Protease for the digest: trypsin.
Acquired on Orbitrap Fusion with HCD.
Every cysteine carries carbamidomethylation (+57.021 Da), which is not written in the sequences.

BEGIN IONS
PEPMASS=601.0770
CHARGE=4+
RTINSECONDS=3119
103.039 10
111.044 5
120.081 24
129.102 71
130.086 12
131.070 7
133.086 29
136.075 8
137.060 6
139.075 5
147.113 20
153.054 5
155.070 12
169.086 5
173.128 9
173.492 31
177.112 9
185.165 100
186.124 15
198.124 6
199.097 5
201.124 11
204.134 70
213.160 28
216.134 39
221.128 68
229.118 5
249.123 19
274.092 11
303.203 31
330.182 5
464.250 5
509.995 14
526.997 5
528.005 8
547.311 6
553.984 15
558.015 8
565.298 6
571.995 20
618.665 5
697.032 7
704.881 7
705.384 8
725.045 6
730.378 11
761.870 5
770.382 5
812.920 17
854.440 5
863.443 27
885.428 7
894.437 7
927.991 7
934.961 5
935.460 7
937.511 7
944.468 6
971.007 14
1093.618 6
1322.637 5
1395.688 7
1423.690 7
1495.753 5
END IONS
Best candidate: IVTFSKTSETVDRPFGFSVVGK [secure]
PTMs: none | Elemental formula: C110H173N27O33 | Calculated mass: 2400.2689 Da | Precursor mass error: +4.2 ppm | Share of listed intensity explained: 67% | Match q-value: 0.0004 | Observed mass: 2400.279 Da
Annotated peaks: 120.081 (imm(F)); 129.102 (y1-H2O); 130.086 (y1-NH3); 147.113 (y1); 173.128 (internal VT-CO); 185.165 (a2); 186.124 (y2-H2O); 198.124 (internal SK-H2O); 201.124 (internal VT); 204.134 (y2); 213.160 (b2); 216.134 (internal SK); 221.128 (internal TF-CO); 249.123 (internal TF); 303.203 (y3); 464.250 (internal TFSK); 547.311 (y10++); 618.665 (y17+++); 704.881 (y13++); 705.384 (y13++ 13C); 730.378 (y20+++); 812.920 (y15++); 854.440 (y16-H2O++); 863.443 (y16++); 937.511 (y9); 971.007 (y18++); 1093.618 (y10)